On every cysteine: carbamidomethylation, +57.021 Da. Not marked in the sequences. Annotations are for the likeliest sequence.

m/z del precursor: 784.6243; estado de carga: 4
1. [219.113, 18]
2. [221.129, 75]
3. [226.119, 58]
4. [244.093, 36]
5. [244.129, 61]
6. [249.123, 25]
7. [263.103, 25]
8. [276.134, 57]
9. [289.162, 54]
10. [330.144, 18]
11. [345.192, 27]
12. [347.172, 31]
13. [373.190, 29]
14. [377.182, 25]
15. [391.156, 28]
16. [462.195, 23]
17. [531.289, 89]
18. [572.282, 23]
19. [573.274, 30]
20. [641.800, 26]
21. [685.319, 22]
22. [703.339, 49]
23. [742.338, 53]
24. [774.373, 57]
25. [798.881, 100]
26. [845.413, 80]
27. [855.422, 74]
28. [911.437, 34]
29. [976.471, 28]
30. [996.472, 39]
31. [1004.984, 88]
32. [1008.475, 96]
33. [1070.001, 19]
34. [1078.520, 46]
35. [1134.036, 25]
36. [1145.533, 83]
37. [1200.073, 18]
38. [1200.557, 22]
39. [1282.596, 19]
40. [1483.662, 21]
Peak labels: 289.162 is y2, 531.289 is y4, 703.339 is y6, 774.373 is y7, 845.413 is y8, 1008.475 is y9, 1145.533 is y10, 573.274 is y10++, 1282.596 is y11, 641.800 is y11++, 685.319 is y12++, 1483.662 is y13, 742.338 is y13++, 798.881 is y14++, 855.422 is y15++, 976.471 is y17++, 1004.984 is y18++, 1078.520 is y19++, 244.129 is b3, 996.472 is y18-NH3++, 1070.001 is y19-NH3++, 1134.036 is y20-NH3++, 226.119 is b3-H2O, 373.190 is b4-H2O, 572.282 is b6-H2O, 219.113 is internal AF, 221.129 is internal TF-CO, 244.093 is internal DQ, 249.123 is internal TF, 263.103 is internal FD, 276.134 is internal FQ, 347.172 is internal FQA, 377.182 is internal TFQ
ID: AATFQAFDQFGNQLLNSHHYAAGDIENR
P(correct): 0.99
Formula: C138H199N41O44
Calculated monoisotopic mass: 3134.4595 Da
Error: +2.8 ppm
Matched intensity: 90%
Protein: Spectrin alpha chain (spc-1, Q21408)
Species: Caenorhabditis elegans
Observed mass: 3134.468 Da
Residues the ladder does not order: A1-T3, F4-Q9, N12-Q13, G23-D24, I25-E26, N27-R28

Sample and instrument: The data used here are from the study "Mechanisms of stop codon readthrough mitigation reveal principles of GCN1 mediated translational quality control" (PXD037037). Species listed for the study: Caenorhabditis elegans and Homo sapiens. The proteins underwent trypsin digestion. Instrument: Q Exactive HF; fragmentation: HCD.